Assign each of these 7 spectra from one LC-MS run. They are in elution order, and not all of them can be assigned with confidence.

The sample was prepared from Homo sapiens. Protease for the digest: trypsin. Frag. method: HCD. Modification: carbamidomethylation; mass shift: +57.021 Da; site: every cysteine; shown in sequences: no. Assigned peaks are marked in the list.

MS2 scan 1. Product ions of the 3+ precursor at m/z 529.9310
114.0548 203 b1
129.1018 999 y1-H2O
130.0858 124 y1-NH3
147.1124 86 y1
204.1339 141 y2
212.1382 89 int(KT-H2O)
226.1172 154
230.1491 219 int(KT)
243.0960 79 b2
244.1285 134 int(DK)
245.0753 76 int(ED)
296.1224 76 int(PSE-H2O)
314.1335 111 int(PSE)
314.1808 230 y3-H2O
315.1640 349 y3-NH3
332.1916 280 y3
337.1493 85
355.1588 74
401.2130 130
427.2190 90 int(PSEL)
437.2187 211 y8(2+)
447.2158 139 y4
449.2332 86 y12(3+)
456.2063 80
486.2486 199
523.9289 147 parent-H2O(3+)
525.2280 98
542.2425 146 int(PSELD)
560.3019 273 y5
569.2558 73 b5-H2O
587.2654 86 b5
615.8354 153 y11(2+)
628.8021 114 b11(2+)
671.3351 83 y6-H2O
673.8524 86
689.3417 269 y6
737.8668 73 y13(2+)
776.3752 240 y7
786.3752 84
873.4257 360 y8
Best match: [+42.0106]-AEDKTKPSELDQGK
Confidence: 99%
Calculated mass: 1586.7788 Da

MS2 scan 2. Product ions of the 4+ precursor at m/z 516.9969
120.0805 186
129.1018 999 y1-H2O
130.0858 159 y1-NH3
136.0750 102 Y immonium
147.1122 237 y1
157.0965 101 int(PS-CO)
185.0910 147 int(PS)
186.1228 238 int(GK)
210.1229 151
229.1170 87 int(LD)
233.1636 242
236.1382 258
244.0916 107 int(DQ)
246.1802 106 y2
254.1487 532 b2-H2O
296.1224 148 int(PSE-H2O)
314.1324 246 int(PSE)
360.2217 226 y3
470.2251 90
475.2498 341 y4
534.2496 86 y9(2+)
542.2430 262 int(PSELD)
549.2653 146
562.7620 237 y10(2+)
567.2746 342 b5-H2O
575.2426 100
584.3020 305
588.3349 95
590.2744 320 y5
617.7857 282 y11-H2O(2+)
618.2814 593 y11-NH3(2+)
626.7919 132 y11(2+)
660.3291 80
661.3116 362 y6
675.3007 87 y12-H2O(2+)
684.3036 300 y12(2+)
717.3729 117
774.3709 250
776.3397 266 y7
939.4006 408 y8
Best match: [+42.0106]-TKPSELDQGKYDADDNVK
Confidence: 99%
Calculated mass: 2063.9647 Da

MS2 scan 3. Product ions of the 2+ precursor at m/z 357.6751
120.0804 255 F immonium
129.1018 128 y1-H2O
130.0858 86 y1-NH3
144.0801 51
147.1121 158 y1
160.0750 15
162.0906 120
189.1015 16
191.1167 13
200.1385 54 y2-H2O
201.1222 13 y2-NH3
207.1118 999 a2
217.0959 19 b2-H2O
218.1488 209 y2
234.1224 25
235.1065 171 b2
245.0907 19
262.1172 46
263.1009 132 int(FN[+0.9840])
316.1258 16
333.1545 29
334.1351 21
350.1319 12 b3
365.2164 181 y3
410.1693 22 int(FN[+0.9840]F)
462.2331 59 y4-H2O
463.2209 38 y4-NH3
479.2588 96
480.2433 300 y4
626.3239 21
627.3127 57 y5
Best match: SFN[+0.9840]FAK
Confidence: 99%
Calculated mass: 713.3384 Da

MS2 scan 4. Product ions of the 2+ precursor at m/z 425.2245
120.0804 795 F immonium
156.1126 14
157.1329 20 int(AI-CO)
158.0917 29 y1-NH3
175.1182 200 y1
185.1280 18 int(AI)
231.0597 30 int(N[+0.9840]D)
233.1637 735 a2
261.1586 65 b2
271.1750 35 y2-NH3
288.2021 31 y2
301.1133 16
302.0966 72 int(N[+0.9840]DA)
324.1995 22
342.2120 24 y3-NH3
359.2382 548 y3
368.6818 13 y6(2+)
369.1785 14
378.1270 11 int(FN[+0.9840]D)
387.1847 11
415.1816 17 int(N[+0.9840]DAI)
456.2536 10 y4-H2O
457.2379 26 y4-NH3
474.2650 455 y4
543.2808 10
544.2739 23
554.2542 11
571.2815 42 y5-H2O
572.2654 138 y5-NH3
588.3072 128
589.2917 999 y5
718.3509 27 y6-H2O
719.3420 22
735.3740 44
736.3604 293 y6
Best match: LFN[+0.9840]DAIR
Confidence: 99%
Calculated mass: 848.4392 Da

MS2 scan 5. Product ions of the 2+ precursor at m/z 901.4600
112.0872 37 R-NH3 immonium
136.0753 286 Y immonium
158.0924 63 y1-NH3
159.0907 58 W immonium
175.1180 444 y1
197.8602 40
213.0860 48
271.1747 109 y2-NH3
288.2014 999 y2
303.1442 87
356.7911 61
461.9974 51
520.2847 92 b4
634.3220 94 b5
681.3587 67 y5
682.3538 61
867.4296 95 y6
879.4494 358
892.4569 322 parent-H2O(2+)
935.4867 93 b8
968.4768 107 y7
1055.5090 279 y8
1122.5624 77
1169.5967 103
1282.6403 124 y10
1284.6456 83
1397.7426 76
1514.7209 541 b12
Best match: VTYRNLSTWYTELR
Confidence: 99%
Calculated mass: 1800.9159 Da

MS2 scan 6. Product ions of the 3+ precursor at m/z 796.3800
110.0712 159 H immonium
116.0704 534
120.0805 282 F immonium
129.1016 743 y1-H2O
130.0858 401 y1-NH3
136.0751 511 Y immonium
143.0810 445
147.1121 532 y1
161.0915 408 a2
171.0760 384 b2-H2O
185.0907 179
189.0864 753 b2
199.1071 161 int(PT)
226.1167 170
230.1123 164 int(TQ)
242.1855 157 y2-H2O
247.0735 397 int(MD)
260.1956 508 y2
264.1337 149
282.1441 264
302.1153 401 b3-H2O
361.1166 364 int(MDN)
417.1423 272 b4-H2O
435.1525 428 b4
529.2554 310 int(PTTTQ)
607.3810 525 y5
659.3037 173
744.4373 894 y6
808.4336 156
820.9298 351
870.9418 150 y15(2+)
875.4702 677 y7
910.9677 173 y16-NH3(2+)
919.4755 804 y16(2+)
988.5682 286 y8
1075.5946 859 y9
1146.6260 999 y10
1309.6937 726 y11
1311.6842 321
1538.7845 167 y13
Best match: STMDNPTTTQYASLMHSFILK isolated at M+1
Confidence: 80%
Close rivals: STMDN[+0.9840]PTTTQYASLMHSFILK (prob. 10%)
Protein match: Dynein light chain roadblock-type 1 (DYNLRB1, Q9NP97)

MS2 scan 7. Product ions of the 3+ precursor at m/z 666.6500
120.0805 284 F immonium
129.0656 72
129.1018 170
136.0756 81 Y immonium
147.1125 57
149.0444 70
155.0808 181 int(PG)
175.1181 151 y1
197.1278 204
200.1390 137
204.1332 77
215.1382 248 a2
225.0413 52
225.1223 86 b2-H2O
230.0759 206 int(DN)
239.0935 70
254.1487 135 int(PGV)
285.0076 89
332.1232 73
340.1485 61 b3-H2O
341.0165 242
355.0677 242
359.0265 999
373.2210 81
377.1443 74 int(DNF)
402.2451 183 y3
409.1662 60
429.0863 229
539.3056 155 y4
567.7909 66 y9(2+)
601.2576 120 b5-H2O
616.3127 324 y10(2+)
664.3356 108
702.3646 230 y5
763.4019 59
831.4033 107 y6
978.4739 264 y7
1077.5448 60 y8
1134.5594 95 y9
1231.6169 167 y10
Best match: EIDNFFPGVFEYHNIR isolated at M+1
Confidence: 50%
Close rivals: EIDN[+0.9840]FFPGVFEYHNIR (prob. 40%)
Protein match: Protein phosphatase Slingshot homolog 2 (SSH2, Q76I76)